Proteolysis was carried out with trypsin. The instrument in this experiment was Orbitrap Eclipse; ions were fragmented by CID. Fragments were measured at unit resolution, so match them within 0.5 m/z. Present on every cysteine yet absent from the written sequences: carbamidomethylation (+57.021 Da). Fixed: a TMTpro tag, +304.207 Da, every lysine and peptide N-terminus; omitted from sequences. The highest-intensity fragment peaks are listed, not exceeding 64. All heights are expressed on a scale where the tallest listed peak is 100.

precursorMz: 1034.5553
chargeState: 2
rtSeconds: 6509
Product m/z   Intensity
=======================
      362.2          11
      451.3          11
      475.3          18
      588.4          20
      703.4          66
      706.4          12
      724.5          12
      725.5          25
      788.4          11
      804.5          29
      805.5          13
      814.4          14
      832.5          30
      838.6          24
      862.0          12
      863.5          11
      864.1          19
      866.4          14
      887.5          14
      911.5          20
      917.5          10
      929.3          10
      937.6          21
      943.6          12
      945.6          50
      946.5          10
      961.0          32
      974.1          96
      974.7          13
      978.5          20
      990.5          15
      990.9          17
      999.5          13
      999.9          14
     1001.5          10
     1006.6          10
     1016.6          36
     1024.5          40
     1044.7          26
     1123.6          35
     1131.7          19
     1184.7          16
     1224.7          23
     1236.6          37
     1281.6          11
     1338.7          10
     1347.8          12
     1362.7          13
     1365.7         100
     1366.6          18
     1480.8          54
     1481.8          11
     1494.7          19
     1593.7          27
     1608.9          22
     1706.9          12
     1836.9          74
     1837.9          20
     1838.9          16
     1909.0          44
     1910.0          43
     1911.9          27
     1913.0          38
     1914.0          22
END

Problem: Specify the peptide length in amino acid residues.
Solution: Residues: 16.

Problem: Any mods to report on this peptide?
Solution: None to report.

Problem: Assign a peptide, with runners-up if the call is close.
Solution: GLLDELVSACFVLDGR
How sure: very strong

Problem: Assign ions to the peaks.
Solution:
362.2: b1
475.3: b2
588.4: b3
703.4: b4
706.4: y6
788.4: y14-18^2
804.5: a5
832.5: b5
866.4: y7
937.6: y8
945.6: b6
946.5: b6+i
1016.6: a7
1024.5: y9
1044.7: b7
1123.6: y10
1131.7: b8
1184.7: b9-18
1236.6: y11
1347.8: y12-18
1362.7: b10
1365.7: y12
1366.6: y12+i
1480.8: y13
1481.8: y13+i
1593.7: y14
1608.9: b12
1706.9: y15
1836.9: b14
1837.9: b14+i

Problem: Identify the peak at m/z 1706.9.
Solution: m/z 1706.9, ion y15, the last 15 residues (LLDELVSACFVLDGR), charge 1+.